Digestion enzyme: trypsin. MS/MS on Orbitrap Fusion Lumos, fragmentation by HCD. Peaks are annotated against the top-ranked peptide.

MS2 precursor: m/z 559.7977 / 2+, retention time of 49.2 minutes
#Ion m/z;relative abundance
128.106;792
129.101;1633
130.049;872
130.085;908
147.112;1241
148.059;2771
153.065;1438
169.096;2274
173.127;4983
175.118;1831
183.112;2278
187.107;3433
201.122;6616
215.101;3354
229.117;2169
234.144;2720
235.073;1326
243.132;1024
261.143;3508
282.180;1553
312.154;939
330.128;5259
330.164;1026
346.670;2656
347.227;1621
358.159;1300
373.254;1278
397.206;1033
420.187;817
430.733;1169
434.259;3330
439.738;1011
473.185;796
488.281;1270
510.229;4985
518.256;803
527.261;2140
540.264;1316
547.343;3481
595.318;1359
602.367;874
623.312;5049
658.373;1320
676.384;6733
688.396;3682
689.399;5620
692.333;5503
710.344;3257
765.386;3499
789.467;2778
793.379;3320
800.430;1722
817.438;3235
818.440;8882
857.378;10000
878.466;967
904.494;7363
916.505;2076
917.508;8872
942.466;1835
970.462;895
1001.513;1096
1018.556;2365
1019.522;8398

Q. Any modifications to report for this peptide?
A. No, there is none to report.

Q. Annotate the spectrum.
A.
| m/z | ion |
|---|---|
| 147.112 | y1 +K |
| 234.144 | y2 +S |
| 347.227 | y3 +L |
| 434.259 | y4 +S |
| 547.343 | y5 +L |
| 676.384 | y6 +E |
| 789.467 | y7 +I |
| 904.494 | y8 +D |
| 1019.522 | y9 +D |
| 215.101 | b2 +VD |
| 330.128 | b3 +D |
| 129.101 | y1-18 |
| 130.085 | y1-17 |
| 658.373 | y6-18 |
| 1001.513 | y9-18 |
| 187.107 | a2 |
| 312.154 | int(ELS-18) |
| 330.164 | int(ELS) |
| 358.159 | int(DIE) |
| 473.185 | int(DDIE) |

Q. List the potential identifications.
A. VDDIELSLSK, 0.99

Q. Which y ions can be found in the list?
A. y1, y2, y3, y4, y5, y6, y7, y8 and y9.